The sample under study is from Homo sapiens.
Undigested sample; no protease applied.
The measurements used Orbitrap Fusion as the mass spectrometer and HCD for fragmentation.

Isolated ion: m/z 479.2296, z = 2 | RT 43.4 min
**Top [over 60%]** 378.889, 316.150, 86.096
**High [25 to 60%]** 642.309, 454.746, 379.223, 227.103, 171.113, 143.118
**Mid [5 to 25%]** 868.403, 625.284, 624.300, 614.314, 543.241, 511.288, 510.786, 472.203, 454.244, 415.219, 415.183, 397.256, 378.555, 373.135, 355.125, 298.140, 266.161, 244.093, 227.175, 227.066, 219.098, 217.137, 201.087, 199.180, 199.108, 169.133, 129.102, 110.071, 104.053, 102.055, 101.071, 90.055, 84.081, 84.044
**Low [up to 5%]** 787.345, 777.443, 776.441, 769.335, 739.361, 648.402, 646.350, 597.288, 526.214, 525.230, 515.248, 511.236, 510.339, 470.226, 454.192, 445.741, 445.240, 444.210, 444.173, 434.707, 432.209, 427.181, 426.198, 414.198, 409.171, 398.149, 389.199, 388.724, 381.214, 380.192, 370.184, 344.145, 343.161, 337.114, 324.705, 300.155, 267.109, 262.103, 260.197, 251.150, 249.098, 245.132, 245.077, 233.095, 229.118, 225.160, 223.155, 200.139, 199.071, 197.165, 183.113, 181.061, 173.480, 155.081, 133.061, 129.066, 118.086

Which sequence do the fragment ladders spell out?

At charge 2+, a precursor m/z of 479.2296 gives a neutral mass of 956.445 Da.

y ladder (C-terminus first), start = water + proton (19.018):
y1 90.055: +71.037 = A
y2 219.098: +129.043 = E
y3 316.150: +97.052 = P
y4 415.219: +99.069 = V
y ion 787.345: +372.126 = an open gap
Remaining mass between the last y ion and MH+: 170.11 = a gap that fits A + V, or G + L/I (order open)

b fragments, read from the N-terminus, starting with one proton (1.007):
b2 171.113: +170.106 = a gap that fits A + V, or G + L/I (order open)
b3 300.155: +129.042 = E
b4 415.183: +115.028 = D
b5 543.241: +128.058 = Q
b6 642.309: +99.068 = V
b7 739.361: +97.052 = P
b8 868.403: +129.042 = E
Remainder from the last b ion to MH+ minus water: 71.04 = A

So far the sequence reads <gap 170.106>EDQVPEA, with masses in place of the unread parts.

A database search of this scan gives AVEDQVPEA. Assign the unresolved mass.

170.106 = AV (calculated 170.106)
Whole peptide: calculated 956.445 Da, measured 956.445.

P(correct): 99%
Marked peaks:
m/z 90.06: y1
m/z 219.10: y2
m/z 316.15: y3
m/z 415.22: y4
m/z 787.35: y7
m/z 171.11: b2
m/z 300.16: b3
m/z 415.18: b4
m/z 543.24: b5
m/z 642.31: b6
m/z 739.36: b7
m/z 868.40: b8
m/z 201.09: y2-H2O
m/z 298.14: y3-H2O
m/z 769.34: y7-H2O
m/z 525.23: b5-H2O
m/z 526.21: b5-NH3
m/z 624.30: b6-H2O
m/z 625.28: b6-NH3
m/z 143.12: a2
m/z 515.25: a5
m/z 614.31: a6
m/z 470.23: parent-H2O^2+
m/z 343.16: internal DQV
m/z 344.15: internal VED
m/z 355.13: internal EDQ-H2O
m/z 373.14: internal EDQ
m/z 472.20: internal VEDQ
m/z 84.04: imm. E-H2O
m/z 101.07: imm. Q
m/z 102.06: imm. E